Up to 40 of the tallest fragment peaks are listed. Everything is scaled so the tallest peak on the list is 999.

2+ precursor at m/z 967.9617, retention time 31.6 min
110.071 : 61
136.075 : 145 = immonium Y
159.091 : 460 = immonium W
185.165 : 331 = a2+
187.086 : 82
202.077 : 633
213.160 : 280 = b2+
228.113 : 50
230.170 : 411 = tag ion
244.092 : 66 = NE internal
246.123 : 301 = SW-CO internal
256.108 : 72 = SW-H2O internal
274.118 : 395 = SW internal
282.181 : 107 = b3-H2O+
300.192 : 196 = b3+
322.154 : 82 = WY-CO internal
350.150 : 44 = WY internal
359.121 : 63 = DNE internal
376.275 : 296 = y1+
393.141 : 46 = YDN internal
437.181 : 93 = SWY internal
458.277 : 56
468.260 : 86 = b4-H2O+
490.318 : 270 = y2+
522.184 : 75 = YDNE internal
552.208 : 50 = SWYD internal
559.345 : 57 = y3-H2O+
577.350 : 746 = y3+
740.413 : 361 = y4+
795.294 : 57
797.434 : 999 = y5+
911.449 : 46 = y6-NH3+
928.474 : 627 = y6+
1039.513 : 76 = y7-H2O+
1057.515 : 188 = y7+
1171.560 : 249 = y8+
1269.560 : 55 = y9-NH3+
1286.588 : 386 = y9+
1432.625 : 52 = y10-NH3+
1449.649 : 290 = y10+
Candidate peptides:
* LVSWYDNEMGYSNK[+229.1629] (99%)
Modifications: a TMT 6/10/11-plex tag on K14
Elemental formula: C84[13C]4H128N19[15N]O27S
Precursor error: +0.3 ppm
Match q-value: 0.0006
Measured neutral mass: 1933.909 Da

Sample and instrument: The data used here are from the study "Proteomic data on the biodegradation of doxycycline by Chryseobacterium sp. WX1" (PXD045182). Organism of origin: Chryseobacterium sp. P567. Conditions of this sample: strain: WX1; material: cells; time: 24 h; medium: doxycycline degradation medium. Digestion enzyme: trypsin. Which instrument and fragmentation? Orbitrap Exploris 480 and HCD.